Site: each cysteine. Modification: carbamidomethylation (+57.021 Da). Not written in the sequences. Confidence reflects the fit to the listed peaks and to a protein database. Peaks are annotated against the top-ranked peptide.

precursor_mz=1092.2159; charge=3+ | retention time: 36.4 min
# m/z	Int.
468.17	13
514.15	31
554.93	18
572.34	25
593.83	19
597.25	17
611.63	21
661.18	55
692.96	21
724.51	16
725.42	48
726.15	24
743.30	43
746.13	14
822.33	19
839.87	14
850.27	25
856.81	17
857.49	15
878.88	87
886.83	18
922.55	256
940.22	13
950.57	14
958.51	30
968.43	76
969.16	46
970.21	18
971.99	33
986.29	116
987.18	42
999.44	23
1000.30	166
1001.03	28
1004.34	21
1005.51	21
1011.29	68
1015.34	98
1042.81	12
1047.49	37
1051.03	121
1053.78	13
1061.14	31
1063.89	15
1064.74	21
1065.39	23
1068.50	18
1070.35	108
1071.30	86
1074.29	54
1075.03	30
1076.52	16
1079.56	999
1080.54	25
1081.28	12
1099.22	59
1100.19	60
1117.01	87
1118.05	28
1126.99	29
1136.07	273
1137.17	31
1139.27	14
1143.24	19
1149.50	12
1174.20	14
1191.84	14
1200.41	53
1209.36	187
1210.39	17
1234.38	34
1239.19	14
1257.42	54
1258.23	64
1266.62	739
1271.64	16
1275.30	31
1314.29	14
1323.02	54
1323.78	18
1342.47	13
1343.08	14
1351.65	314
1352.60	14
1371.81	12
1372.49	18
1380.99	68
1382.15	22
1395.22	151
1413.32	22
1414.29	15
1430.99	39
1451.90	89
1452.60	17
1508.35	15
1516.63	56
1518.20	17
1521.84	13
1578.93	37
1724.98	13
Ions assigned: y5+ = 514.15 | y6+ = 661.18 | y9+ = 958.51 | y10+ = 1015.34 | y11++ = 572.34 | y14++ = 692.96 | y18++ = 878.88 | y19++ = 922.55 | y20++ = 971.99 | y21++ = 1000.30 | y22++ = 1051.03 | y23++ = 1079.56 | y24++ = 1136.07 | y25++ = 1209.36 | y26++ = 1266.62 | y28++ = 1351.65 | y29++ = 1395.22 | y30++ = 1451.90 | b7+ = 743.30 | b9+ = 1004.34 | b7-H2O+ = 725.42 | b9-H2O+ = 986.29 | b9-H2O+ M+1 = 987.18
Potential peptides: {"ELENSGINFIGTGVSGGEEGALKGPSIM(+15.99)PGGQR": "very high"}
Elemental formula: C138H224N40O50S; Calculated mass: 3273.5936 Da; Matched intensity: 64%; Bonds covered: 18 of 32; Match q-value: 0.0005; Organism: Trichococcus patagoniensis

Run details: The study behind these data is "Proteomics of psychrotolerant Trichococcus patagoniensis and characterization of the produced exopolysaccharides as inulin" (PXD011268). The sample was prepared from Trichococcus patagoniensis. Recorded for this sample: strain: DSM 18806T; material: cells; treatment: growth at 0 °C; extract: French press lysate, in-gel tryptic digest; fraction: gel slice c. Cleaved with trypsin. Setup: LTQ Orbitrap, CID. Fragment m/z values are accurate only to about 0.5.